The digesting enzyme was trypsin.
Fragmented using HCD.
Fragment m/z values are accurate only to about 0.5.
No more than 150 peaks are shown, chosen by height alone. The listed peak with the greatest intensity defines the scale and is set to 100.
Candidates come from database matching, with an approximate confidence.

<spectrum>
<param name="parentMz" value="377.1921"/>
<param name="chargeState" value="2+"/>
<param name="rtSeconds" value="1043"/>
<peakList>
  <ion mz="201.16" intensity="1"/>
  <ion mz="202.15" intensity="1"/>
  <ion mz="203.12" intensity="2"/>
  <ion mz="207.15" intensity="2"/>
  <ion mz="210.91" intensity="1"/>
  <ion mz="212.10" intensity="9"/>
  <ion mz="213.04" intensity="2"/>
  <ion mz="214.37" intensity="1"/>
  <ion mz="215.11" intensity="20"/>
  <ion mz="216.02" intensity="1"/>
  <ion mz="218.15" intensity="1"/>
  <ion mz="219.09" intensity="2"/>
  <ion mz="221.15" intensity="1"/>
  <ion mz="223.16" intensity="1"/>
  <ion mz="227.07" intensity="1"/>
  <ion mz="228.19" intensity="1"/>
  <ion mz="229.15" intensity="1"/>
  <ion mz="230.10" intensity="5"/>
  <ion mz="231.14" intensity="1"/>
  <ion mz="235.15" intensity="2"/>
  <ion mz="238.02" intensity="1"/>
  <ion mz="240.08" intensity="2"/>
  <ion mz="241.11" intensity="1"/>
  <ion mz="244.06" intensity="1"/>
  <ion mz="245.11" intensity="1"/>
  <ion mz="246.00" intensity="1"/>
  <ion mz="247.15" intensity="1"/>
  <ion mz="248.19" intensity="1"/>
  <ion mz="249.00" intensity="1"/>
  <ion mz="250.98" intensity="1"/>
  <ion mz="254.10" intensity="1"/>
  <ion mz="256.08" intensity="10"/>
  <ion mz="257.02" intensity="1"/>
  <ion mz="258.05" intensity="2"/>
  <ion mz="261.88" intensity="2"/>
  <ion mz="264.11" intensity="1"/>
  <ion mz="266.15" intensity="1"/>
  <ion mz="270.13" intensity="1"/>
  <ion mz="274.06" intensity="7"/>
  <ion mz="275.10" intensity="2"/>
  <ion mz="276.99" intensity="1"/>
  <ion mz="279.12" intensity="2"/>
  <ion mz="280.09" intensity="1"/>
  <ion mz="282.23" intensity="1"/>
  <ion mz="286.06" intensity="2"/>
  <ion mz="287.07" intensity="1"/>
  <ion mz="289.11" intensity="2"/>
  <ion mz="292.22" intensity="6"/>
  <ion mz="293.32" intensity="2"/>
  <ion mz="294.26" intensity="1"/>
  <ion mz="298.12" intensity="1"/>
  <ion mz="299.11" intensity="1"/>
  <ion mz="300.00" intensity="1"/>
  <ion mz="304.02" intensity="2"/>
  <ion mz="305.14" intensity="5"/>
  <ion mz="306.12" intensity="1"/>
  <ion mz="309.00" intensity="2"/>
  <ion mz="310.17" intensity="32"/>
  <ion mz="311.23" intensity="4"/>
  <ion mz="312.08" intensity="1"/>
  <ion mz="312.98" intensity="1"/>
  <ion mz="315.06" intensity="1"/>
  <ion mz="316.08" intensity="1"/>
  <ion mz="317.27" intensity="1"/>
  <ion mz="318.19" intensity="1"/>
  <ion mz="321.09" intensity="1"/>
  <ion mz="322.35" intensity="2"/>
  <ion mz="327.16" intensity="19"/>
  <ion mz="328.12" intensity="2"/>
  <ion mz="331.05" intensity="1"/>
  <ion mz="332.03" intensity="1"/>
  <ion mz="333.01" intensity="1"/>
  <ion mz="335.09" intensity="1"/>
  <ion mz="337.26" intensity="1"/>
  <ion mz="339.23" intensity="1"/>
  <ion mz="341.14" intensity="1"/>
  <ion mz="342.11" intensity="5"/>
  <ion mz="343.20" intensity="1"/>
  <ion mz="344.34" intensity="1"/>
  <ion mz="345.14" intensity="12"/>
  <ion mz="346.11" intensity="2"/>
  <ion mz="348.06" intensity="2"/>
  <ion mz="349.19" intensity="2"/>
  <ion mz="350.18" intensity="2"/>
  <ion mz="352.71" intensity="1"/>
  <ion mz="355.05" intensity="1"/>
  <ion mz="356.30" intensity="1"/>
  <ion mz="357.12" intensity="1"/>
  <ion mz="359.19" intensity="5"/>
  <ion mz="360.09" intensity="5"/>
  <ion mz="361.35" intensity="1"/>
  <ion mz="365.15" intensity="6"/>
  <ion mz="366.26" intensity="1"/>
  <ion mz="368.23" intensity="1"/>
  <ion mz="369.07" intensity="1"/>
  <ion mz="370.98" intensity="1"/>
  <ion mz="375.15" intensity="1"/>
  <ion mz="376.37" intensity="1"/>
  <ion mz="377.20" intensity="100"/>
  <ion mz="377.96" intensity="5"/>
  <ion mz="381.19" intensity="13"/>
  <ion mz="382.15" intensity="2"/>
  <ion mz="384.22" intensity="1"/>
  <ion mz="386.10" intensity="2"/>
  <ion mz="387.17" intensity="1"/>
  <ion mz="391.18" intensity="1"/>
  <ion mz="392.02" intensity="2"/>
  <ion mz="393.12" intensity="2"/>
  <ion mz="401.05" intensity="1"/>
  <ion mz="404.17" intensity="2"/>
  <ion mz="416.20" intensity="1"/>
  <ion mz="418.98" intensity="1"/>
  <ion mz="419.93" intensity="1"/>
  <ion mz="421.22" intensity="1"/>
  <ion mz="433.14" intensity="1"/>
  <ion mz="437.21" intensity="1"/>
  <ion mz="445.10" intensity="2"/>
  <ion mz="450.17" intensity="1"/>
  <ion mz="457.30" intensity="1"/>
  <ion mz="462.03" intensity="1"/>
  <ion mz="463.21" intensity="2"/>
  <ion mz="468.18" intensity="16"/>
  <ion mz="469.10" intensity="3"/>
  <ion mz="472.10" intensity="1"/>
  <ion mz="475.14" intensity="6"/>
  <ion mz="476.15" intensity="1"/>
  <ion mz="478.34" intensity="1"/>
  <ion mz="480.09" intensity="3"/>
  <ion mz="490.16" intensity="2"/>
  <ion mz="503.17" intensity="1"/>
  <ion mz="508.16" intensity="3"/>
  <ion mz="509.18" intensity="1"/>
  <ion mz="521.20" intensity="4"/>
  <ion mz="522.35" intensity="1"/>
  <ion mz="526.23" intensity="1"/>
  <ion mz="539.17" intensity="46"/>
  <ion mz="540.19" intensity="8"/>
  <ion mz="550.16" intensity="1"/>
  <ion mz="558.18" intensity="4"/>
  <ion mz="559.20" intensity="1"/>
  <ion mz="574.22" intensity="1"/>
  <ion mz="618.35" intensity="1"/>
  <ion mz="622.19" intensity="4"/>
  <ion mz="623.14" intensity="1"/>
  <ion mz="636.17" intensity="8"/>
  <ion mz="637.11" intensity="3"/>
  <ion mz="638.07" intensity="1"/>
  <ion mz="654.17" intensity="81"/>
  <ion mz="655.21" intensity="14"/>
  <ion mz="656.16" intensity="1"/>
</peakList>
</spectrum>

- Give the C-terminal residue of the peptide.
  It is lysine (K).

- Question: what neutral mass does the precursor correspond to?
  Subtract 1.00728 from the m/z and multiply the result by 2: 752.370 Da.

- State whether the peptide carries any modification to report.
  No, nothing to report.

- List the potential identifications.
  VDASAYK
Confidence: 99%

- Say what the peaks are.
  b2 at 215.11, a3 at 258.05, b3 at 286.06, y2 at 310.17, a4 at 345.14, y3 at 381.19, y3 isotope at 382.15, y4 at 468.18, y4 isotope at 469.10, y5-H2O at 521.20, y5-H2O isotope at 522.35, y5 at 539.17, y5 isotope at 540.19, y6-H2O at 636.17, y6-H2O isotope at 637.11, y6 at 654.17, y6 isotope at 655.21

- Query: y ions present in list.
  y2, y3, y4, y5 and y6.

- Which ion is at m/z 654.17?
  m/z 654.17 is y6: the last 6 residues (DASAYK), charge 1+.

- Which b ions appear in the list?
  b2 and b3.